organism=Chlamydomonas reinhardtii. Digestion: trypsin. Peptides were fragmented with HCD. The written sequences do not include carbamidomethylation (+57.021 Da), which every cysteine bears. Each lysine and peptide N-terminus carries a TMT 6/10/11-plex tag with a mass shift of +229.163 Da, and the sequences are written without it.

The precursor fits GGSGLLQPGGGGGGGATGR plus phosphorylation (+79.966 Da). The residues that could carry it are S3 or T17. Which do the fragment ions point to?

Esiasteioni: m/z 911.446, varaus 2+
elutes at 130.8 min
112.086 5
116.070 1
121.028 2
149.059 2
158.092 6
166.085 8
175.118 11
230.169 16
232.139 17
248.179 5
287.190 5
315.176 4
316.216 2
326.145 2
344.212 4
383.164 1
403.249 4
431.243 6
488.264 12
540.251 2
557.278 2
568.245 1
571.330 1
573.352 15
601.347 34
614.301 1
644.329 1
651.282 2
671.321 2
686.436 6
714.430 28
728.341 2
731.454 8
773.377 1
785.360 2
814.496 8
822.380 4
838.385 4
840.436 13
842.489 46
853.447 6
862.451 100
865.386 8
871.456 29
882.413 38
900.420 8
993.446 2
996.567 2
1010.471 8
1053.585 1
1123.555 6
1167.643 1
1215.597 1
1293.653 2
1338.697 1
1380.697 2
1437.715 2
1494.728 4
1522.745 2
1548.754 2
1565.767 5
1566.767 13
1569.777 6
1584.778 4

It is T17, and not S3, that fits b5 at 601.347, b6 at 714.430 and b7 at 842.489. The modification lies on T17, hence GGSGLLQPGGGGGGGAT(+79.97)GR.

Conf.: 99%
Ion assignments: prec-H3PO4^2 (862.451); b7 (842.489); y12-H3PO4 (882.413); b5 (601.347); b6 (714.430); y2 (232.139); cleaved tag (230.169); a5 (573.352); b4 (488.264); y1 (175.118); a7 (814.496); y13-H3PO4 (1010.471); y14-H3PO4 (1123.555); y1-NH3 (158.092); a6 (686.436); b3 (431.243); immonium R-NH3 (112.086); b1 (287.190); y3-H3PO4 (315.176); b2 (344.212); a3 (403.249); b9 (996.567); y16-H3PO4 (1293.653); y9-H3PO4 (671.321); a2 (316.216); y18-H3PO4 (1437.715); y11-H3PO4 (785.360); internal PGGGG (326.145); y17-H3PO4 (1380.697); y10-H3PO4 (728.341); y7-H3PO4 (557.278); b15 (1338.697); internal PGGGGG (383.164); y8-H3PO4 (614.301); b10 (1053.585)